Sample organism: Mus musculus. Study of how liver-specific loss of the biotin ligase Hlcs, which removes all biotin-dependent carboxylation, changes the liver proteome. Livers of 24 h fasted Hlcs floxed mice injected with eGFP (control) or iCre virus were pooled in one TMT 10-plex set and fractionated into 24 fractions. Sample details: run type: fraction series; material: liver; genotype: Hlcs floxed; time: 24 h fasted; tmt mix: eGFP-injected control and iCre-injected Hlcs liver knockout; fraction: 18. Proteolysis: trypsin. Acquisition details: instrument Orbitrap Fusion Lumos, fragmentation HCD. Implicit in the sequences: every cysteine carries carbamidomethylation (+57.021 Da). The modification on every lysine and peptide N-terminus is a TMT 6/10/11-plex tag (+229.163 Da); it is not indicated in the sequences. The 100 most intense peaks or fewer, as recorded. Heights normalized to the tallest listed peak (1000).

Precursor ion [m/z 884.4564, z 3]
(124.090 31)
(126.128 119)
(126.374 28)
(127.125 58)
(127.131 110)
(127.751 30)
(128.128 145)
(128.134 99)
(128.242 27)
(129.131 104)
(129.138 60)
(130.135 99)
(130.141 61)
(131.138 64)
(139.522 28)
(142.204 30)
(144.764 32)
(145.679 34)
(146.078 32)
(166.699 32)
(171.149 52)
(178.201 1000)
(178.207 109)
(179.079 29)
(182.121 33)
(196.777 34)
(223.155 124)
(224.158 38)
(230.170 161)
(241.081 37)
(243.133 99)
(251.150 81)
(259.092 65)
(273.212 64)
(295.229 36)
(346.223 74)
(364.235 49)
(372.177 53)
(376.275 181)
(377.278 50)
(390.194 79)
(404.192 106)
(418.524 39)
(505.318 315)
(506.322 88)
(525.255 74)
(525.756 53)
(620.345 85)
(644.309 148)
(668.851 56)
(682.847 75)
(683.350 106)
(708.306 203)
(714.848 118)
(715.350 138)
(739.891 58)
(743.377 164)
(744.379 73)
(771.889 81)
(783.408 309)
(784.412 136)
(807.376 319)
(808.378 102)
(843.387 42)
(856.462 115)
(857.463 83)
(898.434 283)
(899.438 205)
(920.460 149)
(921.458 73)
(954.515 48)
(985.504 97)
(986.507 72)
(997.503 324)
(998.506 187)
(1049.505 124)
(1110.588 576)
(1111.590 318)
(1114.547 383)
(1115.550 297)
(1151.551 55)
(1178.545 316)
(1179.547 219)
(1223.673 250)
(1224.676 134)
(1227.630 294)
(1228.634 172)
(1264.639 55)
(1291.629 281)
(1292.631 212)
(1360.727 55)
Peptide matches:
1. ESM[Oxidation]DVLEELHILVDYDEK (0.99)
Calculated monoisotopic mass: 2650.3453 Da
Error: +0.8 ppm
Backbone bonds with an ion: 14 of 17
From protein: 4-hydroxyphenylpyruvate dioxygenase (Hpd, P49429)
Position in protein: 312-329
Taxon: Mus musculus
Observed mass: 2650.347 Da
Fragment assignments:
126.128  tag reporter
127.125  tag reporter
127.131  tag reporter
128.128  tag reporter
128.134  tag reporter
129.131  tag reporter
129.138  tag reporter
130.135  tag reporter
130.141  tag reporter
131.138  tag reporter
223.155  internal-LH-CO
224.158  internal-LH-CO+i
230.170  intact tag
241.081  internal-EE-H2O
243.133  internal-LE
251.150  internal-LH
259.092  internal-EE
364.235  internal-LHI
372.177  internal-LEE
376.275  y1
377.278  y1+i
505.318  y2
506.322  y2+i
620.345  y3
644.309  b4-CH4SO
708.306  b4
714.848  b10^2
715.350  b10^2+i
743.377  b5-CH4SO
744.379  b5-CH4SO+i
783.408  y4
784.412  y4+i
807.376  b5
808.378  b5+i
856.462  b6-CH4SO
857.463  b6-CH4SO+i
898.434  y5
899.438  y5+i
920.460  b6
921.458  b6+i
985.504  b7-CH4SO
986.507  b7-CH4SO+i
997.503  y6
998.506  y6+i
1049.505  b7
1110.588  y7
1111.590  y7+i
1114.547  b8-CH4SO
1115.550  b8-CH4SO+i
1178.545  b8
1179.547  b8+i
1223.673  y8
1224.676  y8+i
1227.630  b9-CH4SO
1228.634  b9-CH4SO+i
1291.629  b9
1292.631  b9+i
1360.727  y9